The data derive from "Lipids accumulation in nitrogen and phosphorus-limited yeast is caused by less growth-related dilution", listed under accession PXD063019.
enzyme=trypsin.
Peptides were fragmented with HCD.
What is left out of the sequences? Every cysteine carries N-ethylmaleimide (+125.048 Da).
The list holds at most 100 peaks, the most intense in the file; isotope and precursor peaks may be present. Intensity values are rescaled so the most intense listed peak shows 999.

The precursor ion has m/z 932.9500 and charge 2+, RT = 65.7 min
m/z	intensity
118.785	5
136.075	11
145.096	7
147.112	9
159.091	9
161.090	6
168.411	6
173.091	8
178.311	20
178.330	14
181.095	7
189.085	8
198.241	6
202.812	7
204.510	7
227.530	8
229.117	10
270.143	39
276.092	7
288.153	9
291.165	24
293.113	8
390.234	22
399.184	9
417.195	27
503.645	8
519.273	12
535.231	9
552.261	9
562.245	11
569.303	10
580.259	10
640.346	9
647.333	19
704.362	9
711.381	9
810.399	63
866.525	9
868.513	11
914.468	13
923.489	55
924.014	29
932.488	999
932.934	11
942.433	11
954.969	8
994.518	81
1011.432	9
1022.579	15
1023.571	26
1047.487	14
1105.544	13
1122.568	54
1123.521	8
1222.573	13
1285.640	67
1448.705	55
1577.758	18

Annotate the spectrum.
147.112 (y_1), 291.165 (y_3), 390.234 (y_4), 519.273 (y_5), 647.333 (y_6), 810.399 (y_7), 923.489 (y_8), 994.518 (y_9), 1122.568 (y_10), 1285.640 (y_11), 1448.705 (y_12), 1577.758 (y_13), 189.085 (b_2), 288.153 (b_3), 417.195 (b_4), 580.259 (b_5), 942.433 (b_8), 1105.544 (y_10-NH3), 270.143 (b_3-H2O), 399.184 (b_4-H2O), 562.245 (b_5-H2O), 161.090 (a_2), 552.261 (a_5), 229.117 (int. VE), 293.113 (int. EY), 136.075 (Y immonium)

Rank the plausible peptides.
1) STVEYYQAIYQEVGSK (0.99)

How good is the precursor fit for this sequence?
From the calculated m/z, 932.9518, an error of -1.9 ppm follows.

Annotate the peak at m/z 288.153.
The peak at m/z 288.153 is assigned to b_3, which represents the first 3 residues (STV), charge 1+.